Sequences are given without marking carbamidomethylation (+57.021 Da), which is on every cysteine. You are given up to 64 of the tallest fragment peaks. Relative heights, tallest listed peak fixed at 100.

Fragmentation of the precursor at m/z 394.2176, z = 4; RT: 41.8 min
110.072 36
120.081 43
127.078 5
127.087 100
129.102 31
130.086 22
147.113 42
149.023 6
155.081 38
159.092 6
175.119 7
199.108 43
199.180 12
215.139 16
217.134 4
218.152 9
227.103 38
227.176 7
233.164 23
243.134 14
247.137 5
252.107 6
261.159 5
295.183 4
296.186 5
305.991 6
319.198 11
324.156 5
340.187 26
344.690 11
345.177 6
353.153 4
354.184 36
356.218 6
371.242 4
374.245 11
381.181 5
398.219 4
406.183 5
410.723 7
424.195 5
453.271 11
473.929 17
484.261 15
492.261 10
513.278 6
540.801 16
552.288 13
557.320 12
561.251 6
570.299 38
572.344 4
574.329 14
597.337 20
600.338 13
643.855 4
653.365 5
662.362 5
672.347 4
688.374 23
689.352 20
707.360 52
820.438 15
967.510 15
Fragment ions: y1 147.113, y2 218.152, y3 319.198, y5 513.278, y6 570.299, y7 707.360, y7 2+ 354.184, y8 820.438, y8 2+ 410.723, y9 967.510, y9 2+ 484.261, y10 2+ 540.801, y11 2+ 597.337, y13 3+ 473.929, b2 155.081, b4 381.181, y1-H2O 129.102, y1-NH3 130.086, y6-H2O 552.288, y7-H2O 689.352, y7-H2O 2+ 345.177, a2 127.087, int(PE-CO) 199.108, int(LL-CO) 199.180, int(EL-CO) 215.139, int(PE) 227.103, int(LL) 227.176, int(LF-CO) 233.164, int(EL) 243.134, int(HGG) 252.107, int(LF) 261.159, int(PPE) 324.156, int(PEL) 340.187, int(ELL) 356.218, int(LLF) 374.245, int(FIH) 398.219, int(PELL) 453.271, int(PELLF) 600.338, immonium H 110.072, immonium F 120.081
Match: GPPELLFIHGGHTAK
ID confidence: confident
Molecular formula: C73H112N20O19 | Precursor mass error: +0.0 ppm | Bond coverage: 11 of 14 | Neutral mass: 1572.841 Da | Residues whose order the peaks leave open: G1-P2, P3-E4, G11-H12

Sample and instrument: Taxonomy: Homo sapiens. MS2 fragmentation method: HCD.